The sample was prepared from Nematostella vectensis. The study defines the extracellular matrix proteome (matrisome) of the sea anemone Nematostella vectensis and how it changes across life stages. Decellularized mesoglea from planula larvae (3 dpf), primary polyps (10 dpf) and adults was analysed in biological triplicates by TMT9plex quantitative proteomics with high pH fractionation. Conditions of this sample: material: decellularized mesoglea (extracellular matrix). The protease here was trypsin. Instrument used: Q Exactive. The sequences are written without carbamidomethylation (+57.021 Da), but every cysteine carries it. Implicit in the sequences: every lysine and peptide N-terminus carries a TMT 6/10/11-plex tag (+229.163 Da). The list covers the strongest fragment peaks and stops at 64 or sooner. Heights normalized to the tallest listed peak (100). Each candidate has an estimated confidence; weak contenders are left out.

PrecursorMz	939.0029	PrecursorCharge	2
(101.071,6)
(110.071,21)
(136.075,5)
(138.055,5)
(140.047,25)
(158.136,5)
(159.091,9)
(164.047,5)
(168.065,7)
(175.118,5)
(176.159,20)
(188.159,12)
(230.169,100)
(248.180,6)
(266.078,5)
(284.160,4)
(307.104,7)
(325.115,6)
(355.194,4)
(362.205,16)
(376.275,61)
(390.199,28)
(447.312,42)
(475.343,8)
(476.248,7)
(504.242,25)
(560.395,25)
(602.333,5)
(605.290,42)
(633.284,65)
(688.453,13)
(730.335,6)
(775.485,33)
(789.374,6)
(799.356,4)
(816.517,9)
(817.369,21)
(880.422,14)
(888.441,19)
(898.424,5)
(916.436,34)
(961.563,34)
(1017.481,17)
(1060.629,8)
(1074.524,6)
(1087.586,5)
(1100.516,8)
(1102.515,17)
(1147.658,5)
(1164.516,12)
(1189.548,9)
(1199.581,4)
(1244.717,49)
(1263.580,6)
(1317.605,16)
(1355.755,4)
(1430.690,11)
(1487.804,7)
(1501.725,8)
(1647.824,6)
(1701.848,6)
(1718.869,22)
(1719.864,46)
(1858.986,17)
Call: CNEPSVWSQLAK (99%)
Error: -0.3 ppm; Share of listed intensity explained: 70%; Species: Nematostella vectensis; Precursor neutral mass: 1875.991 Da; Residues the ladder does not order: none
Peak annotations:
- y1, 376.28
- y2, 447.31
- y3, 560.40
- y4, 688.45
- y5, 775.49
- y6, 961.56
- y7, 1060.63
- y8, 1147.66
- y9, 1244.72
- y11, 1487.80
- b1, 390.20
- b2, 504.24
- b3, 633.28
- b4, 730.34
- b5, 817.37
- b6, 916.44
- b7, 1102.52
- b8, 1189.55
- b9, 1317.61
- b10, 1430.69
- b11, 1501.73
- y10-H2O, 1355.76
- b5-H2O, 799.36
- b6-H2O, 898.42
- a1, 362.21
- a2, 476.25
- a3, 605.29
- a5, 789.37
- a6, 888.44
- a7, 1074.52
- PSV internal, 284.16
- immonium Q, 101.07
- immonium W, 159.09
- whole tag, 230.17